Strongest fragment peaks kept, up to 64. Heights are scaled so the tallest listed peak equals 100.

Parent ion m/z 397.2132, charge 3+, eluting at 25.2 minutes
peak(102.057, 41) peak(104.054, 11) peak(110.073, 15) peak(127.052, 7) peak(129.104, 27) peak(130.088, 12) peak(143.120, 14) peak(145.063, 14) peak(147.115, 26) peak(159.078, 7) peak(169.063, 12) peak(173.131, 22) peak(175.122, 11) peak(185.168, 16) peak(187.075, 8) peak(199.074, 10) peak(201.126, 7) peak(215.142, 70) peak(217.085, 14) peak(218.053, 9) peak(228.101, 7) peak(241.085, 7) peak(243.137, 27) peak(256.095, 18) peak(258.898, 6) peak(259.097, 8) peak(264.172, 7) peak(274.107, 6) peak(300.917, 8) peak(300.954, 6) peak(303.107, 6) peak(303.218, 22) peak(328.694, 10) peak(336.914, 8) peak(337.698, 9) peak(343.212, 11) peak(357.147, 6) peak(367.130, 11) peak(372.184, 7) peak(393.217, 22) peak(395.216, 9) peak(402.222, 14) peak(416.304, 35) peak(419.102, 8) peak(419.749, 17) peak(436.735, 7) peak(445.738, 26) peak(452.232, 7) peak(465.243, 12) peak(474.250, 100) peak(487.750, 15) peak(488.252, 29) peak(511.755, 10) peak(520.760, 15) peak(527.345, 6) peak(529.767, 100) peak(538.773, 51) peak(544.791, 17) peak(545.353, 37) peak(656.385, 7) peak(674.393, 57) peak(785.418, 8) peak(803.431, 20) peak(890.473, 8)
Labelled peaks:
529.767 → y9-H2O 2+
474.250 → y8 2+
215.142 → a2
674.393 → y5
538.773 → y9 2+
102.057 → immonium E
545.353 → y4
416.304 → y3
129.104 → y1-H2O
243.137 → b2
445.738 → y7 2+
147.115 → y1
393.217 → y6-H2O 2+
303.218 → y2
803.431 → y6
256.095 → int. EGS-H2O
402.222 → y6 2+
145.063 → int. GS
217.085 → int. SE
465.243 → y8-H2O 2+
130.088 → y1-NH3
169.063 → int. EG-H2O
199.074 → int. SE-H2O
328.694 → y5-H2O 2+
337.698 → y5 2+
259.097 → int. EE
890.473 → y7
187.075 → int. EG
785.418 → y6-H2O
241.085 → int. EE-H2O
127.052 → int. GS-H2O
656.385 → y5-H2O
372.184 → int. EEI
436.735 → y7-H2O 2+
159.078 → int. EG-CO
264.172 → y4-H2O 2+
274.107 → int. EGS
Proposed peptides:
* IEGSEEEIRK [0.99]
Theoretical neutral mass: 1188.5986 Da | Bonds covered: 9 of 9 | Protein's organism: Carnobacterium divergens | Residues the ladder does not order: none

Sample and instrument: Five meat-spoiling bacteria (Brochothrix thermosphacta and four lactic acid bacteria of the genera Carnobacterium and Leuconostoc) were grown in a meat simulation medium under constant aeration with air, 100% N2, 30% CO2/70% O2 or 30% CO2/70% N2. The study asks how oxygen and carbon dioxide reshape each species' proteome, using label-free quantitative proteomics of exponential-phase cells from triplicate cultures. Sample conditions: material: bacterial cells; medium: meat simulation medium; time: exponential growth phase. Proteolysis was carried out with trypsin. Fragmentation was carried out by HCD, with Q Exactive HF-X as the instrument.